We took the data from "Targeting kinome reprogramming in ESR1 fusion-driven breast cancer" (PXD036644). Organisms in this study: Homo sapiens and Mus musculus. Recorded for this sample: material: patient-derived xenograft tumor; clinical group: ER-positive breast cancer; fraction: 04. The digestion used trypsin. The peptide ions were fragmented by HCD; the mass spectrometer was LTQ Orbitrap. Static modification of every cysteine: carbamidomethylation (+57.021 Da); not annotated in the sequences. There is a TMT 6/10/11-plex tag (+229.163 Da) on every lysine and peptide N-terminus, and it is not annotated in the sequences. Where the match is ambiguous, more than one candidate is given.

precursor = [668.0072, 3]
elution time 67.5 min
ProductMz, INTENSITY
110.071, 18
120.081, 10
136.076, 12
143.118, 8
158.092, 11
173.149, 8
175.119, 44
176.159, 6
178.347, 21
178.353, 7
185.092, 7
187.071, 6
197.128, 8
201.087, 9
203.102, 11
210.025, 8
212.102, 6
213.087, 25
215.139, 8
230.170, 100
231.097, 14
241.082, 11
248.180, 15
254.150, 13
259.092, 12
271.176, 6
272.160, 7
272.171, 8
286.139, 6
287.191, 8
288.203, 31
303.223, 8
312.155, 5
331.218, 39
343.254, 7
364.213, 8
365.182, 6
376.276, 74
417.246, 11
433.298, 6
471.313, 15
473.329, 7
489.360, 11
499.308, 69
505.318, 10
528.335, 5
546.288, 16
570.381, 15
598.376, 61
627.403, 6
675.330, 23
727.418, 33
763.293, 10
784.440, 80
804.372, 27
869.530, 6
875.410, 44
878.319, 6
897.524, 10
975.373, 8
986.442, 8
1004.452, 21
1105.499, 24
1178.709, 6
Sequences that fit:
1) TPAVEGLTEAEEEELR (99%)
Modifications: only the fixed ones | Theoretical neutral mass: 2001.0105 Da | Mass error: -5.4 ppm | Backbone bonds with an ion: 14 of 15 | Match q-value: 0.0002 | Measured neutral mass: 2001.000 Da | Order not fixed by the main ion series: P2-A3
Fragment assignments: 175.119 (y1 +R) | 288.203 (y2 +L) | 417.246 (y3 +E) | 546.288 (y4 +E) | 675.330 (y5 +E) | 804.372 (y6 +E) | 875.410 (y7 +A) | 1004.452 (y8 +E) | 1105.499 (y9 +T) | 331.218 (b1 +T) | 499.308 (b3 +PA) | 598.376 (b4 +V) | 727.418 (b5 +E) | 784.440 (b6 +G) | 897.524 (b7 +L) | 158.092 (y1-NH3) | 271.176 (y2-NH3) | 986.442 (y8-H2O) | 303.223 (a1) | 471.313 (a3) | 570.381 (a4) | 869.530 (a7) | 187.071 (int EG) | 197.128 (int LT-H2O) | 201.087 (int EA) | 203.102 (int TE-CO) | 213.087 (int TE-H2O) | 215.139 (int LT) | 231.097 (int TE) | 241.082 (int EE-H2O) | 254.150 (int GLT-H2O) | 259.092 (int EE) | 272.160 (int GLT) | 286.139 (int VEG) | 230.170 (whole tag)